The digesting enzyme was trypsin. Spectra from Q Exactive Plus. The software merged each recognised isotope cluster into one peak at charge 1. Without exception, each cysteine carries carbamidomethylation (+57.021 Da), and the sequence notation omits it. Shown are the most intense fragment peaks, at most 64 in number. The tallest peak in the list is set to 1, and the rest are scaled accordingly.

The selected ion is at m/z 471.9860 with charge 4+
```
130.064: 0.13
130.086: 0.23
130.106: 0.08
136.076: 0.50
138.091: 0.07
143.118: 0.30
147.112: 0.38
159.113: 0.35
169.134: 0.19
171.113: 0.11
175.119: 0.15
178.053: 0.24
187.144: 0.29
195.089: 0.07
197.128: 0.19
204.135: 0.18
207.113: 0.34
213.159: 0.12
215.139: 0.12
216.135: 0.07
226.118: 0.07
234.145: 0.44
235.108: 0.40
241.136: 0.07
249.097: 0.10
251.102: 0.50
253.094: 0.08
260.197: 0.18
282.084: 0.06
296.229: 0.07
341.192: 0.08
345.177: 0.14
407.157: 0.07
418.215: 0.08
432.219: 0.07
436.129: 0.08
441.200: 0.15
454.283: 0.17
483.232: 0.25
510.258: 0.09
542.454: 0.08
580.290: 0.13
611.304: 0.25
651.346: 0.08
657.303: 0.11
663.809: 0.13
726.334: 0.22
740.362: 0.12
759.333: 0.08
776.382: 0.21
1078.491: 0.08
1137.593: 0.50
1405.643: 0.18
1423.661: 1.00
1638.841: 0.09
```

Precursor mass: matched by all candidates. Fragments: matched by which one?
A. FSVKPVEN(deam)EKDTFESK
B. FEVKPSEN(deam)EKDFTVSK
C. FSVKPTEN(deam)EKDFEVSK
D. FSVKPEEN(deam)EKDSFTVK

Answer: A

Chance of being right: 90%
Interpreted peaks:
- 130.086: y1-NH3
- 147.112: y1
- 169.134: int. PV-CO
- 197.128: int. PV
- 207.113: a2
- 216.135: y2-H2O
- 234.145: y2
- 235.108: b2
- 345.177: y3-H2O
- 441.200: int. PVEN(deam)
- 483.232: y8-H2O^2
- 510.258: y4
- 611.304: y5
- 663.809: y11^2
- 726.334: y6
- 776.382: y13^2
- 1405.643: y12-H2O
- 1423.661: y12